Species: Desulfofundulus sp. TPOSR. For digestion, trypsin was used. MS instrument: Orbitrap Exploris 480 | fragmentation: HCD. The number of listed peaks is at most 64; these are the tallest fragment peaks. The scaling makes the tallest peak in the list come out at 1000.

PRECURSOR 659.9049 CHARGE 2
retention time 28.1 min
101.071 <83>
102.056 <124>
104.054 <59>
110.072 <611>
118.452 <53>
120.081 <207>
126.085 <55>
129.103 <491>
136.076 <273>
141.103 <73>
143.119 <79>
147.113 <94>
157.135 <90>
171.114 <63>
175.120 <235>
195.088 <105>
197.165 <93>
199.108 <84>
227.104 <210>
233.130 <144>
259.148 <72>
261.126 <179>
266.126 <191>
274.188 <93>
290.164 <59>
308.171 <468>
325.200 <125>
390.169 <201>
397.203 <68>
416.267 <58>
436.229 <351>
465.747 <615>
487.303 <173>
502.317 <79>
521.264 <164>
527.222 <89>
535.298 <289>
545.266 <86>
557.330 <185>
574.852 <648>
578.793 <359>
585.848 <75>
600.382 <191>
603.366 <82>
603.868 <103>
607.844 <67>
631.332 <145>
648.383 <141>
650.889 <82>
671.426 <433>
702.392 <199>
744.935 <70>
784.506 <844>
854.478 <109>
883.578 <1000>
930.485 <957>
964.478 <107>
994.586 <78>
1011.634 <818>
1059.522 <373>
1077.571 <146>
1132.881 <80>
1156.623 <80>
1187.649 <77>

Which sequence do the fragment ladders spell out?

The uncharged mass of the precursor at m/z 659.9049 (2+) is 1317.795 Da.

y series, reading in from the C-terminus, initial value water plus a proton (19.018):
y1 175.120: +156.102 = R
y(n) 416.267: +241.147 = maybe L/I + Q; order not shown
y(n) 487.303: +71.036 = A
y(n) 600.382: +113.079 = L/I
y(n) 671.426: +71.044 = A
y(n) 784.506: +113.080 = L/I
y(n) 883.578: +99.072 = V
y(n) 1011.634: +128.056 = Q
From the last y ion to the intact peptide (MH+): 307.17 = an unread stretch

b ions read from the N-terminal end; the starting point is a proton (1.007):
b2 171.114: +170.107 = maybe A + V, or G + L/I; order not shown
b3 308.171: +137.057 = H
b4 436.229: +128.058 = Q
b5 535.298: +99.069 = V
b6 648.383: +113.085 = L/I

Result: (170.107 Da)HQVLALA(241.147 Da)R, incomplete where a mass is shown. Read L as L or I.

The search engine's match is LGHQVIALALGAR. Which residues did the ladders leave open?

Gap 170.107 -> LG (170.106)
Gap 241.147 -> LGA (241.143)
Peptide mass: 1317.788 Da (calculated).

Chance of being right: 99%
Interpreted peaks: y1 = 175.120, y4 = 416.267, y5 = 487.303, y6 = 600.382, y7 = 671.426, y8 = 784.506, y9 = 883.578, y10 = 1011.634, y11(2+) = 574.852, y12(2+) = 603.366, b2 = 171.114, b3 = 308.171, b4 = 436.229, b5 = 535.298, b6 = 648.383, b3-18 = 290.164, b7-17 = 702.392, a2 = 143.119, p-18(2+) = 650.889, GH internal = 195.088, HQ internal = 266.126, immonium Q = 101.071, immonium H = 110.072, y12(2+) M+1 = 603.868